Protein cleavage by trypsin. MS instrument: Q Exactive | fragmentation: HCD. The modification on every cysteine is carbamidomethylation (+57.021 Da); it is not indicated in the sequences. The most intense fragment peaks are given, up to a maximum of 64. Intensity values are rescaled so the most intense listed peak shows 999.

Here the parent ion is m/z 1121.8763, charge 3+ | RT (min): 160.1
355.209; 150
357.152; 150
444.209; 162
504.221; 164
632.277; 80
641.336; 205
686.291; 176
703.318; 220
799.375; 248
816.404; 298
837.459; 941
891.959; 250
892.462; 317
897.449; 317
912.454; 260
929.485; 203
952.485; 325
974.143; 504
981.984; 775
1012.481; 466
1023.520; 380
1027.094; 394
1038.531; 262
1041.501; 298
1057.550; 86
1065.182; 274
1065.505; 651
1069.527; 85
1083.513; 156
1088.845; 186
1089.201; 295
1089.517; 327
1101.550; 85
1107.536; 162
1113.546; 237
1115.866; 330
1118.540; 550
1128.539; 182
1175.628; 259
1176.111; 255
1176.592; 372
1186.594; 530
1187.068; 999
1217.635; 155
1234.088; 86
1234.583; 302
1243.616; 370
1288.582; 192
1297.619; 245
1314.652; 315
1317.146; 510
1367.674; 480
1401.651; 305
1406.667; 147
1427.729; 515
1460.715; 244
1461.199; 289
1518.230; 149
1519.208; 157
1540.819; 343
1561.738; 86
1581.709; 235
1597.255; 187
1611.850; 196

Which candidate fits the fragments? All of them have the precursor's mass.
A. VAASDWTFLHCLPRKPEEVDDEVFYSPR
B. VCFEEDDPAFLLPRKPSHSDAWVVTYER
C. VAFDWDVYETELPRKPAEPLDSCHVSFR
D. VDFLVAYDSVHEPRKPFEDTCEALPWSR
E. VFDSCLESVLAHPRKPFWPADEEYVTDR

A, sequence VAASDWTFLHCLPRKPEEVDDEVFYSPR.

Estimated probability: 0.99
Fragment assignments: y_7 897.449, y_8 1012.481, y_13 1581.709, y_16²⁺ 981.984, y_17²⁺ 1038.531, y_18²⁺ 1118.540, y_19²⁺ 1187.068, y_20²⁺ 1243.616, y_21²⁺ 1317.146, y_22²⁺ 1367.674, y_23²⁺ 1460.715, y_24²⁺ 1518.230, y_25²⁺ 1561.738, y_25³⁺ 1041.501, y_26²⁺ 1597.255, b_5 444.209, b_10 1128.539, b_11 1288.582, b_12 1401.651, b_15²⁺ 891.959, b_18²⁺ 1069.527, b_20²⁺ 1176.592, b_21²⁺ 1234.088, p-H2O³⁺ 1115.866, b_15²⁺ 13C 892.462